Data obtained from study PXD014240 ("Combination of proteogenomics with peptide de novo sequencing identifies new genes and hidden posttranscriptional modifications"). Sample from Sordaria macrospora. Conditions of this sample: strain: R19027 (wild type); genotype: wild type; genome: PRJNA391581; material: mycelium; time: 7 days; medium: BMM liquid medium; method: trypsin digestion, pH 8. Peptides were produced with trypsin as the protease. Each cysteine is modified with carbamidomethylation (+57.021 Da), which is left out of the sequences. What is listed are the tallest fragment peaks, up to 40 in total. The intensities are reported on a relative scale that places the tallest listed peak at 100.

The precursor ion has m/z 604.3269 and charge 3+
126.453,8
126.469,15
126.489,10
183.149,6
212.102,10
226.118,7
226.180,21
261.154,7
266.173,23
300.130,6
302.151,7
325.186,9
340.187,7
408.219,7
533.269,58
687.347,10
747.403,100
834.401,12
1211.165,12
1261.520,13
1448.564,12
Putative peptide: (-17.03)-QPPNLATFIVPLEFNK
Estimated probability: 90%
Mass error: -4.2 ppm; Precursor neutral mass: 1809.959 Da
Assignments:
  212.10 internal-PN
  261.15 y2
  325.19 internal-PNL
  340.19 internal-PLE
  408.22 y3
  533.27 b5
  687.35 b7-H2O
  747.40 y6
  834.40 b8-H2O